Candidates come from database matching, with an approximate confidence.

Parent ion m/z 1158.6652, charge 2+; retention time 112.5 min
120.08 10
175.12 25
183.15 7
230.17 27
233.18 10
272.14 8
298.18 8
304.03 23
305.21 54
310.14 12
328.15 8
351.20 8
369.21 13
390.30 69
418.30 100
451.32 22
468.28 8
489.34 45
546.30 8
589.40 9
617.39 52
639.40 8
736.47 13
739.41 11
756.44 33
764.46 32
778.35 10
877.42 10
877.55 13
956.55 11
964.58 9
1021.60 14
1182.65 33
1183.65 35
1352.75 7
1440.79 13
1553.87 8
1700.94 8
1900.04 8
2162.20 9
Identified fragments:
m/z 175.12: y1 +R
m/z 546.30: y5
m/z 756.44: y7 +PL
m/z 956.55: y9 +TV
m/z 1182.65: y11 +PE
m/z 1352.75: y13 +GI
m/z 418.30: b1 +[TMTpro]-I
m/z 489.34: b2 +A
m/z 617.39: b3 +Q
m/z 764.46: b4 +F
m/z 877.55: b5 +L
m/z 964.58: b6 +S
m/z 1021.60: b7 +G
m/z 272.14: y2-NH3
m/z 739.41: y7-NH3
m/z 390.30: a1
m/z 589.40: a3
m/z 736.47: a4
m/z 298.18: int(TVP)
m/z 310.14: int(PET-H2O)
m/z 328.15: int(PET)
m/z 369.21: int(PLSA)
m/z 468.28: int(PLSAV)
m/z 120.08: immonium F
m/z 305.21: whole tag
m/z 1183.65: y11+i
Sequence: [TMTpro]-IAQFLSGIPETVPLSAVNR, probability 0.99
Mass error: -0.7 ppm | Bonds covered: 12 of 18 | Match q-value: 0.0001 | Neutral mass: 2315.316 Da

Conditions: The analysed material came from Rattus norvegicus. Conditions of this sample: strain: Wistar (RjHan:WI), male; material: liver; fraction: 2. Protease: trypsin. For these measurements the instrument was Q Exactive HF and fragmentation was done by HCD.